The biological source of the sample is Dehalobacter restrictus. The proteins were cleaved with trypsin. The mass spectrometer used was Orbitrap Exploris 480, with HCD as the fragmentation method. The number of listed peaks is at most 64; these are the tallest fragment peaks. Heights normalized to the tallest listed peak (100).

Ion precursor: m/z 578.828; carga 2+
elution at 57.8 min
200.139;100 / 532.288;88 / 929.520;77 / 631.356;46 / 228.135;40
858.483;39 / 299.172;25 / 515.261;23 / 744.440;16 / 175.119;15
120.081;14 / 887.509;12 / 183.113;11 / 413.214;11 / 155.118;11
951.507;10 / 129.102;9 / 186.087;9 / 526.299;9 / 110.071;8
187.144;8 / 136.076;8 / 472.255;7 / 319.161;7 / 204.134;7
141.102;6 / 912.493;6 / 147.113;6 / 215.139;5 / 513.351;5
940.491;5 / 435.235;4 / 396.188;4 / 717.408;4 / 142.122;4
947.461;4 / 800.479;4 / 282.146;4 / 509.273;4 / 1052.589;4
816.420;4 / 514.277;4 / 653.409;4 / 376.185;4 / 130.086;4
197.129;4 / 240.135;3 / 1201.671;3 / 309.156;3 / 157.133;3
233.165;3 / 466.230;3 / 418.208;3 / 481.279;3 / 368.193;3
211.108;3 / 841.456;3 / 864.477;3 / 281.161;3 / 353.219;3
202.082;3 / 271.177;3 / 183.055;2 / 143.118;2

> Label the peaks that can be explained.
y1 175.12
y3 435.24
y4 532.29
y5 631.36
y6 744.44
y7 858.48
y8 929.52
b2 228.14
b3 299.17
b4 413.21
b5 526.30
y3-NH3 418.21
y4-H2O 514.28
y4-NH3 515.26
y7-NH3 841.46
y8-NH3 912.49
b2-NH3 211.11
b3-H2O 281.16
b3-NH3 282.15
b4-NH3 396.19
b5-NH3 509.27
a2 200.14
a3 271.18
AN internal 186.09
VP internal 197.13
imm. Y 136.08

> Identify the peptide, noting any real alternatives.
- NIANIVPPYR, 0.99
Likely also present: ITSGLSNISFGM(ox)PLRK, 3+, precursor 579.65. Ions: y1 147.11, b2 215.14, y4 513.35, y6 717.41, y7 864.48, y8 951.51